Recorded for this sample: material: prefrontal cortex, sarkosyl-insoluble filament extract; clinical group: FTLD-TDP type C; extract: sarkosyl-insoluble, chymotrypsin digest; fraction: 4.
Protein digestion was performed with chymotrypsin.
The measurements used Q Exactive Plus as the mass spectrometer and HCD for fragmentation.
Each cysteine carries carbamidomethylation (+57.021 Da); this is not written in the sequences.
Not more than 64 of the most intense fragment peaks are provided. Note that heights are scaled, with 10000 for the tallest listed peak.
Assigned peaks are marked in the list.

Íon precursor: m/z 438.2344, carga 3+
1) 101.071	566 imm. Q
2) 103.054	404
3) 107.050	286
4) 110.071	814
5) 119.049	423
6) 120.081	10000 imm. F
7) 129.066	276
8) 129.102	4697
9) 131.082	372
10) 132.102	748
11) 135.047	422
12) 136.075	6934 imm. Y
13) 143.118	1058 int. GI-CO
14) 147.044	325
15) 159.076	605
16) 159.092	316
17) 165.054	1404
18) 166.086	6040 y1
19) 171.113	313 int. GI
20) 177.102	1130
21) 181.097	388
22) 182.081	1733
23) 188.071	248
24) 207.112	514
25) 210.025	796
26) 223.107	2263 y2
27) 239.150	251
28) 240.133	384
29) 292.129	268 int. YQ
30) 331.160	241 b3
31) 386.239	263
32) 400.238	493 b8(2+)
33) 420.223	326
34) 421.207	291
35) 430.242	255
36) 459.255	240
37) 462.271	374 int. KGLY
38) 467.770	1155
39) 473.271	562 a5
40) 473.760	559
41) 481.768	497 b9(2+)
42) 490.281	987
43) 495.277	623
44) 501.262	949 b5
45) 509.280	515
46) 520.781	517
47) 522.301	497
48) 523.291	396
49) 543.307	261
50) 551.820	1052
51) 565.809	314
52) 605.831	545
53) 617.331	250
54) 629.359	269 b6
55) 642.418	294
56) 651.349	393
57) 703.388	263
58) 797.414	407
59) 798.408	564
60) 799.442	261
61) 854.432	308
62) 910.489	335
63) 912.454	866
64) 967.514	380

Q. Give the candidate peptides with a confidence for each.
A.
  KSDGIKGLYQGF - firm, 99%